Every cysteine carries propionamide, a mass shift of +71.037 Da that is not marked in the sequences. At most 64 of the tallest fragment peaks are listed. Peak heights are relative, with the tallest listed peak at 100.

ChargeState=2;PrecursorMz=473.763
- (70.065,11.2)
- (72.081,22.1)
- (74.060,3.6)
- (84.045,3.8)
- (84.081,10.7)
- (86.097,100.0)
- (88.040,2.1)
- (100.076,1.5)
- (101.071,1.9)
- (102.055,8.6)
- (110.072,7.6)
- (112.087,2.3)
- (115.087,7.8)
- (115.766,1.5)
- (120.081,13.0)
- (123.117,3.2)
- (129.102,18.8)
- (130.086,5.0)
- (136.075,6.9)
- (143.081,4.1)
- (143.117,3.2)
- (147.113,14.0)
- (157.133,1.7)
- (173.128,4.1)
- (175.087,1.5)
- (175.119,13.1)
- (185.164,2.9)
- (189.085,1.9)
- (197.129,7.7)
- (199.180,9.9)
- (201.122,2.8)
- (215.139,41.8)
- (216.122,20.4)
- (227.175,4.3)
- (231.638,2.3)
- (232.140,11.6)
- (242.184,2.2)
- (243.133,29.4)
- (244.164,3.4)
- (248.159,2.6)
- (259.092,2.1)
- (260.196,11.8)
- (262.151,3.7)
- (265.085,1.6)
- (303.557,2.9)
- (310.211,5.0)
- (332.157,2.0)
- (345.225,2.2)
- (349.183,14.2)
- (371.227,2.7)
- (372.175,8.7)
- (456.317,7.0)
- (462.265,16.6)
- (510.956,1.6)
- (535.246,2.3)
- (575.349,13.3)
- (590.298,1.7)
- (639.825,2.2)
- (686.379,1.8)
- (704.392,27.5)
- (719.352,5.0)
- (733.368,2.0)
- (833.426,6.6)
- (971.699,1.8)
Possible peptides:
- LEELLSSR: 0.99
Source protein: Mitochondrial intermediate peptidase (MIPEP, A0AAA9SQY1) | Protein's organism: Bos taurus | Neutral mass: 945.511 Da
Matched peaks: y1 (175.119), y2 (262.151), y3 (349.183), y4 (462.265), y4(2+) (231.638), y5 (575.349), y6 (704.392), y7 (833.426), b2 (243.133), b3 (372.175), y3-17 (332.157), y6-18 (686.379), a2 (215.139), internal LS-28 (173.128), internal LL-28 (199.180), internal LS (201.122), internal LL (227.175), internal EE (259.092), imm. E-18 (84.045), imm. L/I (86.097), imm. E (102.055), imm. R-17 (112.087)

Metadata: Organism: Bos taurus. Sample conditions: strain: German Holstein; material: kidney cortex and medulla; medium: total mixed ration, 15% crude protein. Proteolysis was carried out with trypsin. The measurements were made on Q Exactive HF.